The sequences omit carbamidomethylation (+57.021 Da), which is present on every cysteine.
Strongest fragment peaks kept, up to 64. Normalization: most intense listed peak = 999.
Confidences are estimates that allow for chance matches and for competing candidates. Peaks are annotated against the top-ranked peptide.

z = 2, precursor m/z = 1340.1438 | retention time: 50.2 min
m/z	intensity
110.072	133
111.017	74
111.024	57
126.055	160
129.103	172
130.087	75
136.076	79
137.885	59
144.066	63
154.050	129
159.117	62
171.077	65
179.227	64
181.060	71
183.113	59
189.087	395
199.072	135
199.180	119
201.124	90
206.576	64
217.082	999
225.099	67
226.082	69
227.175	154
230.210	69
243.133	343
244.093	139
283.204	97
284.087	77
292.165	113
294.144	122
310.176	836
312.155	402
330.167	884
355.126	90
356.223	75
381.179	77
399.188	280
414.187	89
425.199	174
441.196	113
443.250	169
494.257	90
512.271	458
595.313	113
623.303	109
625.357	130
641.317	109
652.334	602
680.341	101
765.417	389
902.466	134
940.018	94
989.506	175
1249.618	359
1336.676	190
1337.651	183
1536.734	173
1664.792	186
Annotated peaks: 217.08 -> b2; 330.17 -> b3; 310.18 -> y2; 652.33 -> y6; 312.16 -> b3-H2O; 189.09 -> a2; 765.42 -> y7; 1249.62 -> y11; 243.13 -> internal EI; 1664.79 -> y16; 989.51 -> y9; 425.20 -> y3; 1536.73 -> y14; 129.10 -> y1-H2O; 443.25 -> b4; 227.18 -> internal IL; 244.09 -> internal QD; 199.07 -> b2-H2O; 902.47 -> y8; 110.07 -> imm. H; 199.18 -> internal IL-CO; 595.31 -> y5; 292.17 -> y2-H2O; 641.32 -> b6-H2O; 201.12 -> internal SL; 136.08 -> imm. Y; 130.09 -> y1-NH3; 225.10 -> internal SH; 183.11 -> internal SL-H2O
Suggested sequence: SEILESLQDGAAESPYSHLGGIDYK
Assignment confidence: high
PTMs: none
Chemical formula: C117H179N29O43
Theoretical neutral mass: 2678.2712 Da
Precursor mass error: +0.7 ppm
Source protein: Ras-related protein Rab-40A (RAB40A, Q8WXH6)
Organism: Homo sapiens
Precursor neutral mass: 2678.273 Da
Order not shown by the fragments: S1-E2, E5-D9, G10-A11, A12-S14, P15-Y16, G21-I22, Y24-K25

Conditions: Sample: Homo sapiens. Protease for the digest: trypsin. Fragmentation: HCD.